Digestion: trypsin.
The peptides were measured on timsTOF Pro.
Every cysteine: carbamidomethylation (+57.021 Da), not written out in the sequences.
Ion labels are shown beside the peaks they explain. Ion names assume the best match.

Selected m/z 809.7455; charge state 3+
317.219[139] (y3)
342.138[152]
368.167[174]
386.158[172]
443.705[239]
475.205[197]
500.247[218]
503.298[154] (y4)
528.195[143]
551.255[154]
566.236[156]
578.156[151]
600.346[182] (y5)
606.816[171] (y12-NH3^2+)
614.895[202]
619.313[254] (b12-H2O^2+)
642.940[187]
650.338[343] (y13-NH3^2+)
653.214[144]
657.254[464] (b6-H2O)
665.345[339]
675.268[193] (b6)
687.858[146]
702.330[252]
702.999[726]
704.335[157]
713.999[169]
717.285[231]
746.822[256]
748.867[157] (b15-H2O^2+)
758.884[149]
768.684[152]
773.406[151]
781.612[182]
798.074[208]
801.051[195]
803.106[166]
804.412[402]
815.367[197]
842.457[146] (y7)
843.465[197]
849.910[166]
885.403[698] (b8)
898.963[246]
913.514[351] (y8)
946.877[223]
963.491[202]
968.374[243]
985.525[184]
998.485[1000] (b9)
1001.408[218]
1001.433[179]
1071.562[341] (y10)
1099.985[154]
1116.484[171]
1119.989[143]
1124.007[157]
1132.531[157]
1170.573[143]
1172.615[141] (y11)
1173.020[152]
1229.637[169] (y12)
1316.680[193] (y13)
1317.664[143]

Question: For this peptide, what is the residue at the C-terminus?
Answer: Lysine (K)

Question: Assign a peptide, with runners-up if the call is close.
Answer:
* FHDTSSPLLISGTSAAELPWAVK 99%

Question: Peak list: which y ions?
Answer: y3, y4, y5, y7, y8, y10, y11, y12 and y13.

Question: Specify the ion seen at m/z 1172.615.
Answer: The signal at m/z 1172.615 corresponds to y11, namely the last 11 residues (TSAAELPWAVK), charge 1+.

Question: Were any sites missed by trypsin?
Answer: It has none.